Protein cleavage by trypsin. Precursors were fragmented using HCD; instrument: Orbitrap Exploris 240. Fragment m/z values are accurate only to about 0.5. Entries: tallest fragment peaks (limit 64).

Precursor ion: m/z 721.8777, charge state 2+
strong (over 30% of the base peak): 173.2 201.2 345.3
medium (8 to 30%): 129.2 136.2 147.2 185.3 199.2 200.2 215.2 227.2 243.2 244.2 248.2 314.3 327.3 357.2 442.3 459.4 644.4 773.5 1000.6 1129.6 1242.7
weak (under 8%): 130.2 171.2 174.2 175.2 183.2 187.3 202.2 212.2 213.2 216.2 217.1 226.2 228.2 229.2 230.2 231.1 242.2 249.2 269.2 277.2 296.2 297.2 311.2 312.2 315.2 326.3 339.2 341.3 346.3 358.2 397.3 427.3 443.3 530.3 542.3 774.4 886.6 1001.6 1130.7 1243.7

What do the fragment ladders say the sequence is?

Taking the precursor at m/z 721.8777 with its charge of 2+, we get a neutral mass of 1441.741 Da.

The y ladder begins at 19.018 (water plus a proton) and is read from the C-terminus:
y1 147.2: +128.2 = K/Q
y2 248.2: +101.0 = T
y3 345.3: +97.1 = P
y4 459.4: +114.1 = N
y5 530.3: +70.9 = A
y6 644.4: +114.1 = N
y7 773.5: +129.1 = E
y8 886.6: +113.1 = L/I
y9 1000.6: +114.0 = N
y10 1129.6: +129.0 = E
y11 1242.7: +113.1 = L/I
Whole peptide (MH+) minus the last y ion: 200.0 = maybe A + E, or C + P, or L/I + S, or T + V; order not shown

b-ion series, N-terminus onward, starting at 1.007 (a proton):
b2 201.2: +200.2 = maybe A + E, or C + P, or L/I + S, or T + V; order not shown
b3 314.3: +113.1 = L/I

Combined: [200.2 Da]LENLENANPT(K/Q). These steps give only the mass of each gap. I and L are not distinguished.

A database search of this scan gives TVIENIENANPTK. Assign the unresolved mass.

Gap 200.2 -> TV (200.116)
Its calculated mass is 1441.741 Da, and the precursor gives 1441.741.

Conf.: very strong
Peaks accounted for: y1 +K 147.2, y2 +T 248.2, y3 +P 345.3, y4 +N 459.4, y5 +A 530.3, y6 +N 644.4, y7 +E 773.5, y8 +I 886.6, y9 +N 1000.6, y10 +E 1129.6, y11 +I 1242.7, b2 +TV 201.2, b3 +I 314.3, y1-H2O 129.2, y3-H2O 327.3, y4-NH3 442.3, b2-H2O 183.2, b3-H2O 296.2, a2 173.2, y7 M+1 774.4, y9 M+1 1001.6, y10 M+1 1130.7, y11 M+1 1243.7